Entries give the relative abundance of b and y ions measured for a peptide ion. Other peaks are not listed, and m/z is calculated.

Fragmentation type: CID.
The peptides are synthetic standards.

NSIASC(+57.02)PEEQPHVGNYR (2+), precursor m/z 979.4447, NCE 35
BEGIN PEAKS
315.166  5 b3;
338.182  2 y2;
386.203  3 b4;
452.225  3 y3;
473.235  1 b5;
509.247  39 y4;
608.315  15 y5;
633.266  3 b6;
663.315  6 y11^2;
743.331  10 y12^2;
745.374  6 y6;
786.847  15 y13^2;
822.365  20 y14^2;
842.427  100 y7;
859.361  2 b8;
878.907  11 y15^2;
922.423  7 y16^2;
970.485  45 y8;
988.404  1 b9;
1099.528  19 y9;
1116.463  11 b10;
1228.571  3 y10;
1325.623  64 y11;
1350.574  9 b12;
1449.643  24 b13;
1485.654  10 y12;
1506.664  2 b14;
1572.686  10 y13;
1620.707  2 b15;
1643.723  6 y14;
1783.770  2 b16
END PEAKS

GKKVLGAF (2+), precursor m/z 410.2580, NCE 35
BEGIN PEAKS
166.086  100 y1;
186.124  24 b2;
237.123  19 y2;
263.689  3 b5^2;
292.200  2 b6^2;
294.145  13 y3;
314.219  51 b3;
327.719  37 b7^2;
381.747  7 y7^2;
506.297  9 y5;
526.371  54 b5;
583.393  16 b6;
634.392  77 y6;
654.430  86 b7
END PEAKS

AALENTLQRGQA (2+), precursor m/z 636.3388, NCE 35
BEGIN PEAKS
218.114  2 y2;
256.166  4 b3;
275.135  4 y3;
385.208  7 b4;
431.236  20 y4;
499.251  14 b5;
508.760  5 y9^2;
527.786  13 b10^2;
559.295  22 y5;
565.302  15 y10^2;
591.815  100 b11^2;
600.299  11 b6;
600.820  6 y11^2;
672.379  11 y6;
713.383  6 b7;
773.426  10 y7;
841.441  12 b8;
887.469  15 y8;
997.543  24 b9;
1016.512  5 y9;
1054.564  11 b10
END PEAKS

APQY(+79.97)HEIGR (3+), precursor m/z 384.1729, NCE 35
BEGIN PEAKS
169.097  6 b2;
232.140  6 y2;
306.167  100 y5^2;
339.126  19 b5^2;
345.224  9 y3;
403.647  6 b6^2;
427.681  22 y6^2;
474.267  12 y4;
491.711  44 y7^2;
540.185  59 b4
END PEAKS